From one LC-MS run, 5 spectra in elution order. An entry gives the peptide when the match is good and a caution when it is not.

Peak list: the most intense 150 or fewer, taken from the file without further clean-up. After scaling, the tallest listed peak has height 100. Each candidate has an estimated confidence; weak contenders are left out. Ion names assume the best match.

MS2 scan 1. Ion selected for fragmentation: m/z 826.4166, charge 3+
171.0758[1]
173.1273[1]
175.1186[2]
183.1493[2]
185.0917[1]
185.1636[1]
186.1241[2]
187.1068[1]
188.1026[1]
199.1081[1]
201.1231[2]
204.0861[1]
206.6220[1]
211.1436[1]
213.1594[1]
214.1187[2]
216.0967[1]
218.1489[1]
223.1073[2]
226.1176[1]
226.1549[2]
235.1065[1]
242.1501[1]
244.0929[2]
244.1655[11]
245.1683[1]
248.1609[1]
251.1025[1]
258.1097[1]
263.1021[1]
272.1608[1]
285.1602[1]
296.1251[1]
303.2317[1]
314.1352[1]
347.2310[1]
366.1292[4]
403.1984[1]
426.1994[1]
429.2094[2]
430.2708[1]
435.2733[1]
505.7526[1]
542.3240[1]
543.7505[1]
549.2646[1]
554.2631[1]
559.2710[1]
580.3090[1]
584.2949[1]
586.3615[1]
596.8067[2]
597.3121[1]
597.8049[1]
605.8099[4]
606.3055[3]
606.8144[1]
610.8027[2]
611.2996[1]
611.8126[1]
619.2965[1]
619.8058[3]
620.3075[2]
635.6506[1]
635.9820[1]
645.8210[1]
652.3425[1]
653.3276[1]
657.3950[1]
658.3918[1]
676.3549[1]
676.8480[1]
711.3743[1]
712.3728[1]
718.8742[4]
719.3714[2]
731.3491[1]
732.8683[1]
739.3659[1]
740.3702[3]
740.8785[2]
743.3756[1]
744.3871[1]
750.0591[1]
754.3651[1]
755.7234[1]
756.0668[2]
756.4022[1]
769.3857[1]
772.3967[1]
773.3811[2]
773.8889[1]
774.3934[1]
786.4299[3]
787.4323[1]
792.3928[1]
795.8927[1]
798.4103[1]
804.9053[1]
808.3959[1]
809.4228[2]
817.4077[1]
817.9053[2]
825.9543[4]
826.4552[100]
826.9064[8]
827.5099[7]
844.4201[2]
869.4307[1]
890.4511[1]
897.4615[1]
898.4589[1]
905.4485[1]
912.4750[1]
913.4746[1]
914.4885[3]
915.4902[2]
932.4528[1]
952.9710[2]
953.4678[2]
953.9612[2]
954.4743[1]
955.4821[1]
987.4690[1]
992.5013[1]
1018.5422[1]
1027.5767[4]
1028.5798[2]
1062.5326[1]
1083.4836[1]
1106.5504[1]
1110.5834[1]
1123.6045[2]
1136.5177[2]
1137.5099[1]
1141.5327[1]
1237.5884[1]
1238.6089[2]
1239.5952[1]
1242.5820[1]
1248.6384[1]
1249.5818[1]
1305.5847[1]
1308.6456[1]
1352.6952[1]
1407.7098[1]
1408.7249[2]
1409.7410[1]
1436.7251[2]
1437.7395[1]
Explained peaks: 226.1549 y2-H2O, 244.1655 y2, 245.1683 y2 13C, 429.2094 b7^2+, 430.2708 y4, 586.3615 y6, 657.3950 y7, 786.4299 y8, 787.4323 y8 13C, 897.4615 y9-NH3, 898.4589 y9-NH3 13C, 914.4885 y9, 915.4902 y9 13C, 1027.5767 y10, 1028.5798 y10 13C
Peptide: NLSLHEYMSMELLQEAGVSVPK isolated at M+2, 90%
PTMs: none; Formula: C108H175N27O35S2; Cleavages seen: 8 of 21; Taxon: Homo sapiens; Residues the ladder does not order: N1-Y7, M8-L12, G17-V18, S19-V20, P21-K22

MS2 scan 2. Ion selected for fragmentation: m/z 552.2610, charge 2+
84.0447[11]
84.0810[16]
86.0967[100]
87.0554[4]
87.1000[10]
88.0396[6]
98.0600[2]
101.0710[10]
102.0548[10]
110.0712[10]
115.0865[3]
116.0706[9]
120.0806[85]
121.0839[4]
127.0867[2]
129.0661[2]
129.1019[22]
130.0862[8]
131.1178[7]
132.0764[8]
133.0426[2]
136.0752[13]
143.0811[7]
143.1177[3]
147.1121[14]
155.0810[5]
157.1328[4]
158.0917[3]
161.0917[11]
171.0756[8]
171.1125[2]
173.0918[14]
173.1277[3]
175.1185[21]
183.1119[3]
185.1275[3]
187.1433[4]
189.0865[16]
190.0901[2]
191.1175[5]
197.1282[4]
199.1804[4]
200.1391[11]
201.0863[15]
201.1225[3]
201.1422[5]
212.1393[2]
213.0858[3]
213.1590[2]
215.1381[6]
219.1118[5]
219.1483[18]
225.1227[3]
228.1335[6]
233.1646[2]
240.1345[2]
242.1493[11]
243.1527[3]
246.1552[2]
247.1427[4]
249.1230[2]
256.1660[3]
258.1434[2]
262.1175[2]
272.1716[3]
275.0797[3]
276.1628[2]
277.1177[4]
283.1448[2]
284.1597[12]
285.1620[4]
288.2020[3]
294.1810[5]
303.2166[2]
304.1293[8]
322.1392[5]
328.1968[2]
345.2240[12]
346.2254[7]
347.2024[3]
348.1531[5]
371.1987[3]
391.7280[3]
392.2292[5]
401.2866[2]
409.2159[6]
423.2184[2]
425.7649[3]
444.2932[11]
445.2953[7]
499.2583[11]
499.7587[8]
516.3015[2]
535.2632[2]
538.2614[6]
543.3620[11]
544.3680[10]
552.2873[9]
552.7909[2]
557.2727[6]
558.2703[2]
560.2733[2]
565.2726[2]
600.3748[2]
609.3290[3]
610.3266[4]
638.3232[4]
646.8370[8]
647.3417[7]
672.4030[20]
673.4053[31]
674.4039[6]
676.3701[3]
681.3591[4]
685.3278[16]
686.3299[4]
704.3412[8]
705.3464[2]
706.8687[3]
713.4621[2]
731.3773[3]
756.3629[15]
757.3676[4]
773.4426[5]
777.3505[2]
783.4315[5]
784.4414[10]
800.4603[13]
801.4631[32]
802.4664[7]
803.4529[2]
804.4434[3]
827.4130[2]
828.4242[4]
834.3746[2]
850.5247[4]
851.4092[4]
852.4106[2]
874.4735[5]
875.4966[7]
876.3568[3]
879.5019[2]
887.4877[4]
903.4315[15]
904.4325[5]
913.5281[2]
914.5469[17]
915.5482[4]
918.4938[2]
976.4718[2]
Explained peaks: 84.0447 imm(E-H2O), 102.0548 imm(E), 120.0806 imm(F), 121.0839 imm(F) 13C, 136.0752 imm(Y), 158.0917 y1-NH3, 173.0918 a2, 175.1185 y1, 201.0863 b2, 246.1552 y2, 348.1531 b3, 409.2159 y3, 538.2614 y4, 685.3278 y5, 686.3299 y5 13C, 756.3629 y6, 757.3676 y6 13C, 903.4315 y7, 904.4325 y7 13C
Peptide: AEFAFEYAR, 90%
PTMs: none; Formula: C52H70N12O15; Cleavages seen: 7 of 8; Taxon: Homo sapiens; Cleavage: one end was not made by the enzyme; Residues the ladder does not order: A1-E2

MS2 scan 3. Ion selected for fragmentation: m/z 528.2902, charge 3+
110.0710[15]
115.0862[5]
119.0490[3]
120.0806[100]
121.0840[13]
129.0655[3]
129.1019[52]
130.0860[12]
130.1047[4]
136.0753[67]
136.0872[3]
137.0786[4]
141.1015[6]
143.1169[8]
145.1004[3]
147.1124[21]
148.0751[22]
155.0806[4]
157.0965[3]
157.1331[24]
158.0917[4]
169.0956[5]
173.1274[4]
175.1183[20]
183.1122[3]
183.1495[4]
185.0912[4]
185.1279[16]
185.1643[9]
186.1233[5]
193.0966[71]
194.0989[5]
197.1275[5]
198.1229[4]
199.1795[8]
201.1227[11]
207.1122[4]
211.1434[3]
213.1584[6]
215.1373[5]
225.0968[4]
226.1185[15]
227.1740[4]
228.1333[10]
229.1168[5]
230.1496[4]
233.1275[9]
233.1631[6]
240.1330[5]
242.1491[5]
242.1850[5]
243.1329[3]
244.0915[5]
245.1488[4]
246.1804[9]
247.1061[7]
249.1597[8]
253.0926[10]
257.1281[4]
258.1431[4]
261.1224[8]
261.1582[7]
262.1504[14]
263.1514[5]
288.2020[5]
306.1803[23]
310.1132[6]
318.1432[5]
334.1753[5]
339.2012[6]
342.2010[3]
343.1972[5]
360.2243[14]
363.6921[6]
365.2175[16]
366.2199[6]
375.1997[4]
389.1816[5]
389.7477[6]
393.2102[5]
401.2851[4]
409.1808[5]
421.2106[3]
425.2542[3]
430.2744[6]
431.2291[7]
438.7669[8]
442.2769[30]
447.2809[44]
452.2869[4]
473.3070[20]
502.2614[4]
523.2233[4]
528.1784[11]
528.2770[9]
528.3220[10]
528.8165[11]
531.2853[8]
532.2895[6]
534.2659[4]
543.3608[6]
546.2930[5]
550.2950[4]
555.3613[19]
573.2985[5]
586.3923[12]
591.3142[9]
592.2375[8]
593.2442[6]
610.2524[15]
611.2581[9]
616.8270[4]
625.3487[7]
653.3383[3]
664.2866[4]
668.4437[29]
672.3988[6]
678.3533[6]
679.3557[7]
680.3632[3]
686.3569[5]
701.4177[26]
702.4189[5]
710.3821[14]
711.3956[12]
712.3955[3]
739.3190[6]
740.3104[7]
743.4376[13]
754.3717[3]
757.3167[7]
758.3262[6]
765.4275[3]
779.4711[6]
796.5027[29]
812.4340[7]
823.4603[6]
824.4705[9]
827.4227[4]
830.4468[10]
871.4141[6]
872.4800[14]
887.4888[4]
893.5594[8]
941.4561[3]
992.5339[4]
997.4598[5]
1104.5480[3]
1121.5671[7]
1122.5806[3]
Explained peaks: 129.1019 y1-H2O, 130.0860 y1-NH3, 130.1047 y1-H2O 13C, 136.0753 imm(Y), 137.0786 imm(Y) 13C, 147.1124 y1, 193.0966 a1, 194.0989 a1 13C, 246.1804 y2, 306.1803 a2, 334.1753 b2, 342.2010 int(DLL), 343.1972 y3-NH3, 360.2243 y3, 421.2106 int(KEY), 473.3070 y4, 573.2985 b4-H2O, 586.3923 y5, 591.3142 b4, 616.8270 y10-NH3^2+, 701.4177 y6, 702.4189 y6 13C, 754.3717 b5, 992.5339 y8, 997.4598 b7, 1104.5480 y9-NH3
Peptide: [+57.0215]-YLKEYQDLLNVK, 70%

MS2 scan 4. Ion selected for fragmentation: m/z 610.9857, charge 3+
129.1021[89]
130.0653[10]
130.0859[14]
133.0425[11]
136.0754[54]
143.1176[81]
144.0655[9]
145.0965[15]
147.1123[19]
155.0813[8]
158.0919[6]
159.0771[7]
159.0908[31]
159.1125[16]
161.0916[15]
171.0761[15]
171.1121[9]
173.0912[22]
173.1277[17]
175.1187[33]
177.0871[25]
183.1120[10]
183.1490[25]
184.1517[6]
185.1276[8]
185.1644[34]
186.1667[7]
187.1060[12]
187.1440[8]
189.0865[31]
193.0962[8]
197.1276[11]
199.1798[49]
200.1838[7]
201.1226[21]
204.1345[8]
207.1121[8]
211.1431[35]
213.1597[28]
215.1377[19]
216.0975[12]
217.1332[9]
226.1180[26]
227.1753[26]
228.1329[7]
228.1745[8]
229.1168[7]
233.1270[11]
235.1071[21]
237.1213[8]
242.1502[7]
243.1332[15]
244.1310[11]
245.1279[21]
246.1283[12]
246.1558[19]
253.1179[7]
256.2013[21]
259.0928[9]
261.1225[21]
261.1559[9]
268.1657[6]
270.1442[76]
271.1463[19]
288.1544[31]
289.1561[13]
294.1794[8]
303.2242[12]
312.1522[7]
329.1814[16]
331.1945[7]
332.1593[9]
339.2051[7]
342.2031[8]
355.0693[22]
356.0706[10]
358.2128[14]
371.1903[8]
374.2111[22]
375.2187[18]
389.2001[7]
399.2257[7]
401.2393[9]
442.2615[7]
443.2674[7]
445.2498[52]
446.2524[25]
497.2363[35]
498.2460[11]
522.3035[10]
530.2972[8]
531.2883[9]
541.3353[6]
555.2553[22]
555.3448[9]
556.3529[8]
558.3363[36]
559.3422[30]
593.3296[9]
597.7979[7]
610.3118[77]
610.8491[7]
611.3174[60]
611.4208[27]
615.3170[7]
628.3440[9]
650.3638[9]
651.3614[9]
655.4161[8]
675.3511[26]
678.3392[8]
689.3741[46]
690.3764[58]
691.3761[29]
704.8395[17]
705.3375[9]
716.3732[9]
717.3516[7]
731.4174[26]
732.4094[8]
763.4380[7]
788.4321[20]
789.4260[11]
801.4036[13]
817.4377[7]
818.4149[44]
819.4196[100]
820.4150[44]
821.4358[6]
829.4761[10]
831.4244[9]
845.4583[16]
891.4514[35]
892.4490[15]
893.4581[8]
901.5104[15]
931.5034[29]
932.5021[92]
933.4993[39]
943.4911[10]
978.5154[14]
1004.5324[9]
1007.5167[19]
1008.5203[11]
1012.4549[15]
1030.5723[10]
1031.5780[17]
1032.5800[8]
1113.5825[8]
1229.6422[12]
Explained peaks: 129.1021 y1-H2O, 130.0859 y1-NH3, 133.0425 imm(C(cam)), 143.1176 a1, 147.1123 y1, 159.0908 imm(W), 171.1121 b1, 244.1310 y2-H2O, 256.2013 a2, 399.2257 b3, 442.2615 y7-H2O^2+, 675.3511 y5, 788.4321 y6, 801.4036 b6, 901.5104 y7, 1030.5723 y8
Peptide: [+57.0215]-ILDKC[+57.0215]NEIINWLDK, 20%; ILDK[+57.0215]C[+57.0215]NEIINWLDK, 15%
The doubt is over which residue is modified.

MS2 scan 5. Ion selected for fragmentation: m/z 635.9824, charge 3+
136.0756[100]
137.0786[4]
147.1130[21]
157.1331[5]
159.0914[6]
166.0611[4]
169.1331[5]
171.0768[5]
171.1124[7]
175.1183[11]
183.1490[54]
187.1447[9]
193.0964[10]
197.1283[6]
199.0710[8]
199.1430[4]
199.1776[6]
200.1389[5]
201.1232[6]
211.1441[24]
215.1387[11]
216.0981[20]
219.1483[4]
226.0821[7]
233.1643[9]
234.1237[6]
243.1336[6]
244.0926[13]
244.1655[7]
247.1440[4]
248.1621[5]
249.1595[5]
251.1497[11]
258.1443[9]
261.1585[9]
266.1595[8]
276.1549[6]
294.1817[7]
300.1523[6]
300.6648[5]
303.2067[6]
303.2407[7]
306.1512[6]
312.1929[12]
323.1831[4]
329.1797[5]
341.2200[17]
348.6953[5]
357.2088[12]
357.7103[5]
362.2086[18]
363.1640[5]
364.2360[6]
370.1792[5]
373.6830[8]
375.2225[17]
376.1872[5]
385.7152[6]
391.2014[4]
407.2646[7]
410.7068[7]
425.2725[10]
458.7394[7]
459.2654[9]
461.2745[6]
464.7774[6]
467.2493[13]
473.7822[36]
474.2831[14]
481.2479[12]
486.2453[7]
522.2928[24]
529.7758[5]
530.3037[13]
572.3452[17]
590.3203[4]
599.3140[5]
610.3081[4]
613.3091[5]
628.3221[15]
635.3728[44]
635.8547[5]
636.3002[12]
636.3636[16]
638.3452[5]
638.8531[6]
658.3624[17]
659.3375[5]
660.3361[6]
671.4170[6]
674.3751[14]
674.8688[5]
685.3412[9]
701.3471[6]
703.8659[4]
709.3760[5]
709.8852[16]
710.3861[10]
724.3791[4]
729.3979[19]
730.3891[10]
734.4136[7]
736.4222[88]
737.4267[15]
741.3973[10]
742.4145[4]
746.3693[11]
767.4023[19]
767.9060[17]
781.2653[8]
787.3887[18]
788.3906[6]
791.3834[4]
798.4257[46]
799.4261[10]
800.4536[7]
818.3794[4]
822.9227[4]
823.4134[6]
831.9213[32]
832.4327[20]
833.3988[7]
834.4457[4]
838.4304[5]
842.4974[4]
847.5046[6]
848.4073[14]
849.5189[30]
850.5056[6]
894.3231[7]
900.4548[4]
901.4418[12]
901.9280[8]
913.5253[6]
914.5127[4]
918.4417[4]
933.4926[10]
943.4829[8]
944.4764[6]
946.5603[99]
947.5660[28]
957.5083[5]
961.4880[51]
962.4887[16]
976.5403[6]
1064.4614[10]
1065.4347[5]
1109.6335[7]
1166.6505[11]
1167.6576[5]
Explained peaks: 175.1183 y1, 216.0981 a2, 226.0821 b2-H2O, 244.0926 b2, 459.2654 y4, 530.3037 y5, 638.8531 y12^2+, 658.3624 y6, 674.3751 y13^2+, 709.8852 y14^2+, 710.3861 y14^2+ 13C, 729.3979 y7, 767.4023 y15^2+, 767.9060 y15^2+ 13C, 781.2653 b7, 822.9227 y16-H2O^2+, 823.4134 y16-NH3^2+, 831.9213 y16^2+, 842.4974 y8, 913.5253 y9, 1064.4614 b10
Peptide: NEEDAAELVALAQAVNAR + a sodium ion in place of a proton (+21.982 Da) (site open), 90%
Taxon: Homo sapiens

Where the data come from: Sampled organism(s): Homo sapiens. The sample: material: frontal cortex; clinical group: normal. Enzyme: trypsin. The measurements used Q Exactive HF as the mass spectrometer and HCD for fragmentation.